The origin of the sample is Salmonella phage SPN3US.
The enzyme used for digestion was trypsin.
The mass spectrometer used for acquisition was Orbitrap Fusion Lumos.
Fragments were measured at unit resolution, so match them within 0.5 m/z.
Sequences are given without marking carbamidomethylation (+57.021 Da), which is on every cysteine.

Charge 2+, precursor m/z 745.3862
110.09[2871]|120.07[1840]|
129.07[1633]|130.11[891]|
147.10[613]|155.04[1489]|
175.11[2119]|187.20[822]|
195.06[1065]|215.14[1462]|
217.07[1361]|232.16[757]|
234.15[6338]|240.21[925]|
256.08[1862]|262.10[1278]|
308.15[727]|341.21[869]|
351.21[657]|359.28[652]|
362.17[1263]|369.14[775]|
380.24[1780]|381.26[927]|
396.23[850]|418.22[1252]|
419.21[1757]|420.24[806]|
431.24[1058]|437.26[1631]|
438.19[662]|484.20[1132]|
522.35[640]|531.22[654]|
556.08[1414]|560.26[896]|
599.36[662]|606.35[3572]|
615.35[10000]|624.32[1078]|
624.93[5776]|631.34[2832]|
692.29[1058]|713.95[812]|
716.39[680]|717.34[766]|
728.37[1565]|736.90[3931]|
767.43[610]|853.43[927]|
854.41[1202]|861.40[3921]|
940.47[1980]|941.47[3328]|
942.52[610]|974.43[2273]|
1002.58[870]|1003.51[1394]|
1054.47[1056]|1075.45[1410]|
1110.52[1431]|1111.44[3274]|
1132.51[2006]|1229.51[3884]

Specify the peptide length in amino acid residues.
13 residues in total.

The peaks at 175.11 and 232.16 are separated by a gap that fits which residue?
Here the gap is 57.05, a match for glycine (G) with its residue mass of 57.02.

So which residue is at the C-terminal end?
R, that is, arginine.

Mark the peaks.
Imm-H = 110.09 | y1 = 175.11 | a2 or y2-NH3 = 215.14 | y2 = 232.16 | b3-H2O = 362.17 | b3 = 380.24 | y3 = 418.22 | b4-H2O = 419.21 | b4 = 437.26 | b4 iso1 = 438.19 | a5 = 522.35 | y4 = 531.22 | y10 2+ = 556.08 | y11-H2O 2+ = 615.35 | y11 2+ = 624.32 | y6 = 716.39 | y7 = 853.43 | y8 = 940.47 | b9-H2O = 941.47 | b10-H2O = 1054.47 | y10 = 1110.52

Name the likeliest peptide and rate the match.
EIHGISHNAIWGR [0.99]

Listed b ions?
b3 and b4.